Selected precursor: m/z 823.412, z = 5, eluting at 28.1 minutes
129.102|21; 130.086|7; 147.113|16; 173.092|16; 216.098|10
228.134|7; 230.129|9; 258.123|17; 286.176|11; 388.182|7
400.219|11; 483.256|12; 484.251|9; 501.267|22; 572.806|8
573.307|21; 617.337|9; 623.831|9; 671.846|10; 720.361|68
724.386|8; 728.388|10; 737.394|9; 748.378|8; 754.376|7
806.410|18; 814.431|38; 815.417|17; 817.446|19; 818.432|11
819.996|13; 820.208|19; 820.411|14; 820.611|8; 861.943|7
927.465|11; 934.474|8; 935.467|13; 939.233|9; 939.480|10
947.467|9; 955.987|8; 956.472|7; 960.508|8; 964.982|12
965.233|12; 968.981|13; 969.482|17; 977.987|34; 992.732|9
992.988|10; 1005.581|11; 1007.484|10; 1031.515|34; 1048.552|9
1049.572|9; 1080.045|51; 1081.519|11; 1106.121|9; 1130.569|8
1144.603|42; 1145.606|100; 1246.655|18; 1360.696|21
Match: AWCPALRHLGKVDTSSMTPPANFHDDYANRPEFLKK (prob. 0.90)
Chemical formula: C184H278N52O52S2
Calculated monoisotopic mass: 4112.0149 Da
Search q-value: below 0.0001
Protein match: Sulfatase (Amuc_1074, B2UR15)
Location: 208-243
Protein's organism: Akkermansia muciniphila
Precursor neutral mass: 4112.024 Da
Order not shown by the fragments: A1-W2, C3-H8, G10-K11, V12-D13, T14-S15, P20-A21, N22-H24, D25-K35
Annotated peaks: 129.102 = y1-H2O, 130.086 = y1-NH3, 147.113 = y1, 230.129 = a2, 258.123 = b2, 483.256 = b13³⁺, 617.337 = b11²⁺, 720.361 = y18³⁺, 724.386 = b13²⁺, 748.378 = y12²⁺, 818.432 = b15²⁺, 819.996 = p-NH3⁵⁺, 861.943 = b16²⁺, 927.465 = b17²⁺, 935.467 = b8, 947.467 = y15²⁺, 968.981 = b18-H2O²⁺, 969.482 = b18-NH3²⁺, 977.987 = b18²⁺, 1031.515 = y17²⁺, 1048.552 = b9, 1080.045 = y18²⁺, 1130.569 = y19²⁺
Another precursor seems to contribute: TAINTPIQGTAADMIK [z=2] - 173.092 = b2, 286.176 = b3, 400.219 = b4, 501.267 = b5, 806.410 = y8, 934.474 = y9, 1144.603 = y11

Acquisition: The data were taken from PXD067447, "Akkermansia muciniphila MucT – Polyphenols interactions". This sample is of Akkermansia muciniphila ATCC BAA-835 origin. Sample details: strain: MucT (ATCC BAA-835); material: cells; medium: basal medium; treatment: vehicle control; time: 21 h. Digested with trypsin. MS2 spectra: HCD, acquired on Orbitrap Exploris 480.